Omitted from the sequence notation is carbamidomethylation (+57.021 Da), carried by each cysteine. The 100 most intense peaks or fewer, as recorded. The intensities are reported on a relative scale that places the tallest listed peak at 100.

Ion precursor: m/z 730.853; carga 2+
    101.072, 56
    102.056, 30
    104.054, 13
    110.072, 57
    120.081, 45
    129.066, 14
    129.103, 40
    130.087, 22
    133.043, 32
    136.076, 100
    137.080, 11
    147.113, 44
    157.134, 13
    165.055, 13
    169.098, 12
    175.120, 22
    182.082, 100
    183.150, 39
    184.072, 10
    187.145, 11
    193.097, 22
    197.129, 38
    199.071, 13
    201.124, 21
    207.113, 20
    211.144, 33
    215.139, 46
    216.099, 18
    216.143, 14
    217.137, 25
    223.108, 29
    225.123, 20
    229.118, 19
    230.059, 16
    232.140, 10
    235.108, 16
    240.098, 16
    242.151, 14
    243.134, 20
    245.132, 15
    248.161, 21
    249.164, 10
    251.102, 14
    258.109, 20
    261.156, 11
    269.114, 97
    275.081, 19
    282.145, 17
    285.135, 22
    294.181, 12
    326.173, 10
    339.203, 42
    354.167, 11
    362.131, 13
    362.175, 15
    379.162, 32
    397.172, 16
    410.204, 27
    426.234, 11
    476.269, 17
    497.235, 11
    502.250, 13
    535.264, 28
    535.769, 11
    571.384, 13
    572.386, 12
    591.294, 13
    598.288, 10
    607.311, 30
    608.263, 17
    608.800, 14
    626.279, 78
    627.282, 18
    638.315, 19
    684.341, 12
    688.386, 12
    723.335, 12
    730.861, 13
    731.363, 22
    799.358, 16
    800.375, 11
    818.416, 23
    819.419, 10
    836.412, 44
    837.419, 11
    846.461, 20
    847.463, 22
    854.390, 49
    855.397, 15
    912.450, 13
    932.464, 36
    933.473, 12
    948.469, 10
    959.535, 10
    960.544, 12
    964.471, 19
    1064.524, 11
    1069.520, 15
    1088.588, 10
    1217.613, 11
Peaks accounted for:
182.082,y1
269.114,y2
397.172,y3
607.311,y5
229.118,b2
326.173,b3
638.315,b6
854.390,b8
1064.524,b10
251.102,y2-H2O
379.162,y3-H2O
201.124,a2
282.145,int(PPS)
339.203,int(PLQ)
410.204,int(PPSQ)
426.234,int(PLQS)
497.235,int(PPSQS)
626.279,int(PPSQSE)
101.072,imm. Q
102.056,imm. E
136.076,imm. Y
137.080,imm. Y M+1
627.282,int(PPSQSE) M+1
855.397,b8 M+1
Leading candidate: LDPPSQSEPLQSY (99%)
Modified residues: none; Calculated mass: 1459.6831 Da; Matched intensity: 36%; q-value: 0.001; Specificity: one end was not made by the enzyme; Order not fixed by the main ion series: L1-D2, P4-Q6, S7-E8, P9-L10

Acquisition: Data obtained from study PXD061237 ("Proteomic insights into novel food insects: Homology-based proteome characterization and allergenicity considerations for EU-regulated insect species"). Conditions of this sample: material: dried whole insect powder. Digestion of the proteins employed trypsin. The peptides were measured on Q Exactive HF.